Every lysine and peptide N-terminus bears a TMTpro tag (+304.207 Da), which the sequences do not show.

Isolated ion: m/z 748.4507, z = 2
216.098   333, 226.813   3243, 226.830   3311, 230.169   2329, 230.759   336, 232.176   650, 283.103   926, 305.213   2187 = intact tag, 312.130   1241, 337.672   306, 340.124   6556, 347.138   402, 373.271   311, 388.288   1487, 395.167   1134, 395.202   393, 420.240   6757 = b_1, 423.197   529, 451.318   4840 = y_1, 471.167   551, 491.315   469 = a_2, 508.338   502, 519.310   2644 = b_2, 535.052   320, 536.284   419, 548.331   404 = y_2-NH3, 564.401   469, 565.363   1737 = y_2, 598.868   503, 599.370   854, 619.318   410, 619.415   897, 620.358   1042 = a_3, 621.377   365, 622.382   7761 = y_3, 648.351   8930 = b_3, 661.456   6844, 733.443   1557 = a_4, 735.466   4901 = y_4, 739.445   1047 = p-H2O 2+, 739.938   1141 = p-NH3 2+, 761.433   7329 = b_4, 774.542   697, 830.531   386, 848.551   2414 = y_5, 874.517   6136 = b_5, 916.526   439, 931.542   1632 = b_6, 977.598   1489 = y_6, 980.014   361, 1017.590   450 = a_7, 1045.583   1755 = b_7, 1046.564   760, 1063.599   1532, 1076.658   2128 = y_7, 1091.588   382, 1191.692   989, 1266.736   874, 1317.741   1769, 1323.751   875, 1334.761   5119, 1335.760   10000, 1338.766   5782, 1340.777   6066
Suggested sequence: DVEILGNK (firm)
Calculated monoisotopic mass: 1494.8903 Da
Explained intensity: 49%
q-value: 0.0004
Protein match: ABC-type thiamine transport protein, ATP-binding (thiQ, Q6MQ85)
Residues: 191-198
Protein's organism: Bdellovibrio bacteriovorus

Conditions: The sample analysed here came from Bdellovibrio bacteriovorus HD100. The sample: strain: HD100 and K-12 MG1655; material: cell pellet; genotype: wild type; medium: Ca/HEPES buffer. Digestion enzyme: trypsin. The data come from Orbitrap Fusion Lumos.